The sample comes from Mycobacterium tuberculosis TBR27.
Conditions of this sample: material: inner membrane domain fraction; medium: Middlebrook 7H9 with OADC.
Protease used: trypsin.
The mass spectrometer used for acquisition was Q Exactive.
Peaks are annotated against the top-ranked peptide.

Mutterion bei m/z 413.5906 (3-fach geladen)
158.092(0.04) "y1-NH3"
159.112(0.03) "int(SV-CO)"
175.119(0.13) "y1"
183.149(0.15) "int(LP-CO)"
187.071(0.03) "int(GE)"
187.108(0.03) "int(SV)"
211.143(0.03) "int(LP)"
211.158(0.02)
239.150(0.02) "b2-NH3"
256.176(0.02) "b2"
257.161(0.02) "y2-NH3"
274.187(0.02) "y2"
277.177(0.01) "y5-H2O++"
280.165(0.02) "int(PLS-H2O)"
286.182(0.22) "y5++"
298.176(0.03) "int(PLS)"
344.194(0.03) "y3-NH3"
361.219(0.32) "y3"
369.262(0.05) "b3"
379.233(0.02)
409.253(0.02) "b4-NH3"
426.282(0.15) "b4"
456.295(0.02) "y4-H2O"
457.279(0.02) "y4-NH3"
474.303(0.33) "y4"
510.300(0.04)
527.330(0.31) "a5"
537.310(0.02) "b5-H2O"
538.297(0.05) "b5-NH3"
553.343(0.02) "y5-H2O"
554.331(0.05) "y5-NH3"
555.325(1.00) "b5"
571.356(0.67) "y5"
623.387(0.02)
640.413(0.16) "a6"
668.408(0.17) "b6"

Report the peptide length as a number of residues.
The peptide has 11 residues.

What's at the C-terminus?
R, that is, arginine.

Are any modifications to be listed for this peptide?
No.

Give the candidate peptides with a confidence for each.
RVLGELPLSVR
Certainty: confident, 99%